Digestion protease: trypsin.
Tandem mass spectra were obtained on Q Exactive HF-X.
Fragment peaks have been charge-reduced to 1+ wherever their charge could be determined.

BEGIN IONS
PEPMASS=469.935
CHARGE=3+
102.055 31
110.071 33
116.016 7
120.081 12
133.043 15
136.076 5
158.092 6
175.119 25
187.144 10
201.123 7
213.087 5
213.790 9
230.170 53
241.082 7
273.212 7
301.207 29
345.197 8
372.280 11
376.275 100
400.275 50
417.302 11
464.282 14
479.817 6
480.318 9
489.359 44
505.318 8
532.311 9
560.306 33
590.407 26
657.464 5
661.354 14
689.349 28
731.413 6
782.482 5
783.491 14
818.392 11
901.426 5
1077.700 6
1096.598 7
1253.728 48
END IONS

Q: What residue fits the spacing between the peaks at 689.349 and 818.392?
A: Observed 129.043, residue mass 129.043, matched to glutamate (E).

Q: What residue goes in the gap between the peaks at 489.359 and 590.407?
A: A residue mass of 101.048, that of threonine (T), matches the observed gap of 101.048.

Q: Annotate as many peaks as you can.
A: y1 +K[TMT6plex] (376.275), y2 +L (489.359), y3 +T (590.407), b1 +[TMT6plex]-A (301.207), b2 +V (400.275), b3 +C[Carbamidomethyl] (560.306), b4 +E (689.349), b5 +E (818.392), b6-18 (901.426), a1 (273.212), a2 (372.280), a3 (532.311), a4 (661.354), immonium E (102.055), immonium C(cam) (133.043), cleaved tag (230.170)

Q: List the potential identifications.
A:
#1 [TMT6plex]-AVC[Carbamidomethyl]EETLK[TMT6plex] | 0.99

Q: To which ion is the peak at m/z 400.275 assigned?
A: m/z 400.275 is labelled b2, which refers to the first 2 residues (AV), charge 1+.